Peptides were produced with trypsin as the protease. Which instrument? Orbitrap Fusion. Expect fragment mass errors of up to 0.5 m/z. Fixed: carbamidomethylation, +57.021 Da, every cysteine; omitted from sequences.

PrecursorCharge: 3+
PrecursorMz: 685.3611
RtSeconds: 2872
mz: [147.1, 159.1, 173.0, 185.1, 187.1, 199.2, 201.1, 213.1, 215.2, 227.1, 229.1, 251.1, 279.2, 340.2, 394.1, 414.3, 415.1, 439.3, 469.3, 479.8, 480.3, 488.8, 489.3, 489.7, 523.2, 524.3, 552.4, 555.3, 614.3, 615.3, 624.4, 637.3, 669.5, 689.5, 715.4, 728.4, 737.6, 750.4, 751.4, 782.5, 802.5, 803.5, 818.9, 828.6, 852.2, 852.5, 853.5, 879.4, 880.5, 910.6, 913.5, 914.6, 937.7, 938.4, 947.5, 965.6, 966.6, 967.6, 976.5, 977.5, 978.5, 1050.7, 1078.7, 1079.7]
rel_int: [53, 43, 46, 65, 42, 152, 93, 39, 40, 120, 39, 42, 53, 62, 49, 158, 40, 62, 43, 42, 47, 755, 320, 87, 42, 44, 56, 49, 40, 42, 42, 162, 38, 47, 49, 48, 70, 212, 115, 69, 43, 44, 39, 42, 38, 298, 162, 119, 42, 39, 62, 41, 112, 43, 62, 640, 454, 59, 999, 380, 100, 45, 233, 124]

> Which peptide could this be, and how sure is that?
YIHPLLDLIPELNECSK (confident)

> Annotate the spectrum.
y1: 147.1
y3: 394.1
b3: 414.3
b3 isotope: 415.1
y8++: 488.8
y4: 523.2
b5: 624.4
y5: 637.3
b6: 737.6
y6: 750.4
y6 isotope: 751.4
b7: 852.5
b7 isotope: 853.5
y7: 879.4
b8: 965.6
b8 isotope: 966.6
y8: 976.5
y8 isotope: 977.5
b9: 1078.7
b9 isotope: 1079.7